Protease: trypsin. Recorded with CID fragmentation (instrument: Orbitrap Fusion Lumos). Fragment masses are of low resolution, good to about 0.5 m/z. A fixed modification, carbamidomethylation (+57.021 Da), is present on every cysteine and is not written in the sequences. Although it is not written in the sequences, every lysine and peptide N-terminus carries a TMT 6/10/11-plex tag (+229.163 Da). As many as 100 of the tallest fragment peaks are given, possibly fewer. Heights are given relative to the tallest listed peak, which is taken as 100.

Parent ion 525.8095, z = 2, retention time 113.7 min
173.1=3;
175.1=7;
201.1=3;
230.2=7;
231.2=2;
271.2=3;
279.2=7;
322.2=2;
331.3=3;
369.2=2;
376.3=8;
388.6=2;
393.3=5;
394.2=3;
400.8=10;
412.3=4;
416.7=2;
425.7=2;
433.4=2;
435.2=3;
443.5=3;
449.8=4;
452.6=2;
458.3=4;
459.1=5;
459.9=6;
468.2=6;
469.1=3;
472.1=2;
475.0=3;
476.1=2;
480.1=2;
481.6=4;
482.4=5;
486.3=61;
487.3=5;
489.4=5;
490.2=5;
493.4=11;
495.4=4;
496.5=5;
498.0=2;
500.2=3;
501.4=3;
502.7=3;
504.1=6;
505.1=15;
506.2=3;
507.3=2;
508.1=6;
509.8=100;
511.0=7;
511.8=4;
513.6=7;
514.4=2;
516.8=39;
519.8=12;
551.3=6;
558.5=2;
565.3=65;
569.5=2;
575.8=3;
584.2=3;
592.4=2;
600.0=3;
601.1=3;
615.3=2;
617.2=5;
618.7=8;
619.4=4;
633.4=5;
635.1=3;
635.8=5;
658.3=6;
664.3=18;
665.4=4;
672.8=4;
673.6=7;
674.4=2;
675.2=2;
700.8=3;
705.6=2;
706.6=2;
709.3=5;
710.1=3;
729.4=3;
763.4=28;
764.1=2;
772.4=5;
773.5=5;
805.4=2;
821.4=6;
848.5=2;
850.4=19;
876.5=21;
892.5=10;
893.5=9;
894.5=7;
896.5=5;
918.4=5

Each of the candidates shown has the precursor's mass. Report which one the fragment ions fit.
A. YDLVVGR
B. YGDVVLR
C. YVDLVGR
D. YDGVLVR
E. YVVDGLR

Chosen: B (YGDVVLR).

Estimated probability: 0.95
Peak identities: 175.1 -> y1; 271.2 -> y2-17; 393.3 -> b1; 486.3 -> y4; 487.3 -> y4 isotope; 516.8 -> precursor-18(2+); 565.3 -> b3; 664.3 -> b4; 665.4 -> b4 isotope; 763.4 -> b5; 876.5 -> b6